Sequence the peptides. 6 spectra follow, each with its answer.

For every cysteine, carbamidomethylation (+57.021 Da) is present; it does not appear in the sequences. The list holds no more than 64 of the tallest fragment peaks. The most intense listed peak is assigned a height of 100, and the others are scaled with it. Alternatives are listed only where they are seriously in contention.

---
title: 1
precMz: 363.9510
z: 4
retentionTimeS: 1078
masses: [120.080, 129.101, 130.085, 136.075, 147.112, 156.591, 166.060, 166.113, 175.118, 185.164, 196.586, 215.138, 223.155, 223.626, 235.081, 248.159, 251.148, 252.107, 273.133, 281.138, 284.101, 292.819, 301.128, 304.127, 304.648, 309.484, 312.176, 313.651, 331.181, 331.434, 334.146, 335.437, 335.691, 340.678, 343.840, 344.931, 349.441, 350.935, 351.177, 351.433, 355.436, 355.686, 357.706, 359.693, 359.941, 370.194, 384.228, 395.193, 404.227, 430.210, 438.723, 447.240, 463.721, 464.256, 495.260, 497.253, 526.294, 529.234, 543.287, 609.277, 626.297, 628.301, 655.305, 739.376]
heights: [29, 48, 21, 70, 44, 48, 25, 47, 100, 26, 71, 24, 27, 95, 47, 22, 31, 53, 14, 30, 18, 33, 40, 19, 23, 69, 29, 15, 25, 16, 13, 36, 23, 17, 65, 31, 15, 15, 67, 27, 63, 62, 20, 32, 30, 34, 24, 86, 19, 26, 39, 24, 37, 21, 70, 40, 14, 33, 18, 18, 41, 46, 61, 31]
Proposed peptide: NHVLLHLEANHR
Chance of being right: 99%
Assigned peaks: 156.591 -> y2^2 | 175.118 -> y1 | 223.626 -> b4-H2O^2 | 235.081 -> b2-NH3 | 252.107 -> b2 | 292.819 -> y7^3 | 304.648 -> y5-H2O^2 | 312.176 -> y2 | 313.651 -> y5^2 | 334.146 -> b3-NH3 | 335.437 -> y11^4 | 335.691 -> y11^4 isotope | 351.177 -> b3 | 357.706 -> b6^2 | 359.693 -> precursor-NH3^4 | 359.941 -> precursor-NH3^4 isotope | 370.194 -> y6^2 | 430.210 -> y7-NH3^2 | 438.723 -> y7^2 | 447.240 -> b4-NH3 | 464.256 -> b4 | 495.260 -> y8^2 | 497.253 -> y4 | 543.287 -> y9-NH3^2 | 609.277 -> y5-NH3 | 626.297 -> y5 | 739.376 -> y6

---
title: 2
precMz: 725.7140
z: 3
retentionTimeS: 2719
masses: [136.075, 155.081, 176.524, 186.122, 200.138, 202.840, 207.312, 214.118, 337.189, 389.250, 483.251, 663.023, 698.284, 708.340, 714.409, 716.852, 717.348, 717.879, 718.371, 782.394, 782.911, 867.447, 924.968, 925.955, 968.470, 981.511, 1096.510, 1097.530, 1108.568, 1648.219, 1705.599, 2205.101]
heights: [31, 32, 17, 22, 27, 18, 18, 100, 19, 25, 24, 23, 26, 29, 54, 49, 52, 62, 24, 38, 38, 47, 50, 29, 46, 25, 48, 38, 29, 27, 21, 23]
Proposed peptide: VNIDGIESQDYVKPIDTLR
Chance of being right: 90%
Assigned peaks: 136.075 -> imm Y | 186.122 -> a2 | 214.118 -> b2 | 389.250 -> y3 | 714.409 -> y6 | 717.879 -> y12^2 | 782.394 -> y13^2 | 867.447 -> y15^2 | 924.968 -> y16^2 | 981.511 -> y17^2

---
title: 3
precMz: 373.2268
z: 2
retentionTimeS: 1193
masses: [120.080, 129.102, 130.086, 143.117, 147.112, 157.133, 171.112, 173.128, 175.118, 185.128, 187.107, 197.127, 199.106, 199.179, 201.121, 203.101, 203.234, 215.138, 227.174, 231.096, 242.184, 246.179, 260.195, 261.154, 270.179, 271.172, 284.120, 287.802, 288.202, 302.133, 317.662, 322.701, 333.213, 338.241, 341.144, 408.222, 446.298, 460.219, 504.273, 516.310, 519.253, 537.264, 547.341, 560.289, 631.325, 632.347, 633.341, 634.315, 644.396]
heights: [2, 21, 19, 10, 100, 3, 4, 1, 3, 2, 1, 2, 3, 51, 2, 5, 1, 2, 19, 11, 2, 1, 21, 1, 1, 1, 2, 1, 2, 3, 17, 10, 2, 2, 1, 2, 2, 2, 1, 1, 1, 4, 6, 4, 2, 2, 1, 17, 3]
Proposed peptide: TPTLSVK
Chance of being right: 99%
Assigned peaks: 129.102 -> y1-H2O | 130.086 -> y1-NH3 | 147.112 -> y1 | 171.112 -> a2 | 173.128 -> internal-LS-CO | 187.107 -> internal-SV | 199.106 -> b2 | 201.121 -> internal-LS | 215.138 -> y4-NH3^2 | 246.179 -> y2 | 322.701 -> y6^2 | 333.213 -> y3 | 446.298 -> y4 | 547.341 -> y5 | 644.396 -> y6

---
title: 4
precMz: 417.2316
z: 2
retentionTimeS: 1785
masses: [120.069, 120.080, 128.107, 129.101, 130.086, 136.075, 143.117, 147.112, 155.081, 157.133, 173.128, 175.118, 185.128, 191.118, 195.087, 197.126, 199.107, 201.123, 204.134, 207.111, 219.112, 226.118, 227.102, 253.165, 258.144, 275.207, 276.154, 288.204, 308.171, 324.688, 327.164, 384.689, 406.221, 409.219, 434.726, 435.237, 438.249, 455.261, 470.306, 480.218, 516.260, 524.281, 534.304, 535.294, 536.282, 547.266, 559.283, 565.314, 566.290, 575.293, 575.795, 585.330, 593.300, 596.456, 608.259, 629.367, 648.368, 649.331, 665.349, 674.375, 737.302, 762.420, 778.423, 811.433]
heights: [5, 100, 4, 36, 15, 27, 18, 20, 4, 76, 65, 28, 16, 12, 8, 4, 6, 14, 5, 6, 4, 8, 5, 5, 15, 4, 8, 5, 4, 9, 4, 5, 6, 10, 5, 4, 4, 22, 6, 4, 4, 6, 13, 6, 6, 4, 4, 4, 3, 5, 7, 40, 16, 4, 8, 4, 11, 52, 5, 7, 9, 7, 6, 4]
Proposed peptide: ALDVM(ox)LR
Chance of being right: 99%
Assigned peaks: 157.133 -> a2 | 175.118 -> y1 | 185.128 -> b2 | 288.204 -> y2 | 435.237 -> y3 | 470.306 -> y4-CH4SO | 534.304 -> y4 | 585.330 -> y5-CH4SO | 649.331 -> y5 | 762.420 -> y6

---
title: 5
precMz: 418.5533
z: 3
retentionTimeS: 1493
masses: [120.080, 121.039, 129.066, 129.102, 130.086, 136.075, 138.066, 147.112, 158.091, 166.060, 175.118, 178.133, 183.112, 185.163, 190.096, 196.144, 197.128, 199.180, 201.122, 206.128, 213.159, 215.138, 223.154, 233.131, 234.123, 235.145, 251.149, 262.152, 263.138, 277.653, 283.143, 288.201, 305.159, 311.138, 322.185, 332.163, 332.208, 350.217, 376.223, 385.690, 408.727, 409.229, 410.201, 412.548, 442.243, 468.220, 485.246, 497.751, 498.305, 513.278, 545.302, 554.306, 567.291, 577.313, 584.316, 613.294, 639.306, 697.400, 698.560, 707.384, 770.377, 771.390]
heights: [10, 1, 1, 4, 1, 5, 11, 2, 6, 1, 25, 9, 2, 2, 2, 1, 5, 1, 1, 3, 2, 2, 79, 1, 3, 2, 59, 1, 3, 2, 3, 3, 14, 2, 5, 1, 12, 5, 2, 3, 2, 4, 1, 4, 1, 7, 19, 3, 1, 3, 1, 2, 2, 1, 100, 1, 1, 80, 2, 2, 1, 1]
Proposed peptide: QIELSEHEIR
Chance of being right: 90%
Assigned peaks: 158.091 -> y1-NH3 | 175.118 -> y1 | 277.653 -> y4^2 | 288.201 -> y2 | 385.690 -> y6^2 | 410.201 -> b7-H2O^2 | 412.548 -> precursor-H2O^3 | 497.751 -> y8-H2O^2 | 554.306 -> y4 | 770.377 -> y6

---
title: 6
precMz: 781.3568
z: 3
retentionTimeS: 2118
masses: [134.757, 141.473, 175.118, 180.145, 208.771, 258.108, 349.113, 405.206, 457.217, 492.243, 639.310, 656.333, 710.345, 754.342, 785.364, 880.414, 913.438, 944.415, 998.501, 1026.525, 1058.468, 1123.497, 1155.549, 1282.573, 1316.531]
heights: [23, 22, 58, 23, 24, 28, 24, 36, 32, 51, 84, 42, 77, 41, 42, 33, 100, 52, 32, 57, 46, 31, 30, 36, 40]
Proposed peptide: ERELQEQIEENSM(ox)AFSTER
Chance of being right: 99%
Assigned peaks: 175.118 -> y1 | 258.108 -> internal-QE | 405.206 -> y3 | 457.217 -> b7^2 | 492.243 -> y4 | 639.310 -> y5 | 656.333 -> b5 | 710.345 -> y6 | 785.364 -> b6 | 880.414 -> y8-CH4SO | 913.438 -> b7 | 944.415 -> y8 | 1026.525 -> b8 | 1058.468 -> y9 | 1123.497 -> y10-CH4SO | 1155.549 -> b9 | 1316.531 -> y11

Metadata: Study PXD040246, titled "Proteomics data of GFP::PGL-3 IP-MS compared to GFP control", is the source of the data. Sample species: Caenorhabditis elegans. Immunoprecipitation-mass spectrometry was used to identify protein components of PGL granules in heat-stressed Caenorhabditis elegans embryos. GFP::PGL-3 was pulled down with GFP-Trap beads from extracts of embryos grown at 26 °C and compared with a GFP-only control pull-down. The sample: material: embryos; treatment: heat stress (26 °C); extract: GFP-Trap immunoprecipitation. Digest: trypsin. Measured on Orbitrap Exploris 480 (HCD).